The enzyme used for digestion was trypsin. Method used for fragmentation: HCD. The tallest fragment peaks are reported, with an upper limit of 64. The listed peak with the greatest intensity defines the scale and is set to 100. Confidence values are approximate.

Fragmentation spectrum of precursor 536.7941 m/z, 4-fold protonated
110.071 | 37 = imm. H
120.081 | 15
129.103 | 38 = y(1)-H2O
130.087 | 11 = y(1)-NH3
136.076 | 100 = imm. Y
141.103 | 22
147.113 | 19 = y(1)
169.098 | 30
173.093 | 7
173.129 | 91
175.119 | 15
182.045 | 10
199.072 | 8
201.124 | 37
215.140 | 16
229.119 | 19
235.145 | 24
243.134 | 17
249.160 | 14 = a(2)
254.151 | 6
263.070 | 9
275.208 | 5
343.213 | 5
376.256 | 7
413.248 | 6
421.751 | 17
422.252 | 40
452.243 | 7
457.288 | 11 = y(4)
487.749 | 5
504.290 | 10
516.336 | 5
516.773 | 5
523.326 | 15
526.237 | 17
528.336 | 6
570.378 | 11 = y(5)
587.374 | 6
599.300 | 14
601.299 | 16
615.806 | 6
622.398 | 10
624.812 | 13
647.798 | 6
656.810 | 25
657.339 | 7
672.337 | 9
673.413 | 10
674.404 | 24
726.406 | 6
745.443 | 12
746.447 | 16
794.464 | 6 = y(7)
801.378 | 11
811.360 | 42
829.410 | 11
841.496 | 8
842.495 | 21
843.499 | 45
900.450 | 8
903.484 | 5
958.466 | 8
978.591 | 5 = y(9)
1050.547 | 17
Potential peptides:
1. YLMQHGSHVILASHLGRPK (very likely)
Molecular formula: C96H154N30O24S
Calculated monoisotopic mass: 2143.1473 Da
Share of listed intensity explained: 23%
Bonds covered: 5 of 18
Residues the ladder does not order: Y1-I10, L11-A12, S13-H14, G16-P18